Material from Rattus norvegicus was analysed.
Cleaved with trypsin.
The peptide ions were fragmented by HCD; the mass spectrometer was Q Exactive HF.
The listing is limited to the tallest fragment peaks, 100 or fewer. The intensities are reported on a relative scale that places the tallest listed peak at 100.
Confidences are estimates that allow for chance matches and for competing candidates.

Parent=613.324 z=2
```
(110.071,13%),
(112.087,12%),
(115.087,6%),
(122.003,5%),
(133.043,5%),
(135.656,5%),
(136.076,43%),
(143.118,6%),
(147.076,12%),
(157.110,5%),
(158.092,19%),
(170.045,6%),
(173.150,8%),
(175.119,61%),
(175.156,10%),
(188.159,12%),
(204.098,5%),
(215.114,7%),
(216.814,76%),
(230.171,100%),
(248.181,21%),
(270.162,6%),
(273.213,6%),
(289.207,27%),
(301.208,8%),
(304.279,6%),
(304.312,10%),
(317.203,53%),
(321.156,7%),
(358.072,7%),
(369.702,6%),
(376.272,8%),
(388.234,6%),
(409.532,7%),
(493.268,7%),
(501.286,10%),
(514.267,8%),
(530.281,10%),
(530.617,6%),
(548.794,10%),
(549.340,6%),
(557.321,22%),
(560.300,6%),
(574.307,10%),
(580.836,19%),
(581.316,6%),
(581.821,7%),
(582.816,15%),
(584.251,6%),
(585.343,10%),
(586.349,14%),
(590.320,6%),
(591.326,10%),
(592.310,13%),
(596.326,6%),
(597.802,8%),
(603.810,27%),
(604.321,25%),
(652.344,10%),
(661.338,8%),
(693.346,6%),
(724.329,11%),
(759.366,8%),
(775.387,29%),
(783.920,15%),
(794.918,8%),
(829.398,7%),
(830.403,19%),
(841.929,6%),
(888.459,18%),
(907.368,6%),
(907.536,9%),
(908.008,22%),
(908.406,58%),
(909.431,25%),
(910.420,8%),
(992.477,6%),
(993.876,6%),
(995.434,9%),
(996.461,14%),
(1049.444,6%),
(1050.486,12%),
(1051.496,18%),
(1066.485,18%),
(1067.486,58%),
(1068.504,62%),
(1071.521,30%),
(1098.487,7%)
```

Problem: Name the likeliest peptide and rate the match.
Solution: [TMT6plex]-SAGESNIYR 99%

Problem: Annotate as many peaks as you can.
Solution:
- cleaved tag, 230.171
- y1, 175.119
- b1, 317.203
- immonium Y, 136.076
- b6, 775.387
- a1, 289.207
- precursor-H2O²⁺, 604.321
- y8, 909.431
- y1-NH3, 158.092
- b7, 888.459
- immonium R-NH3, 112.087
- b4, 574.307
- y5, 652.344
- b5, 661.338
- y2-NH3, 321.156
- b2, 388.234
- y1-H2O, 157.110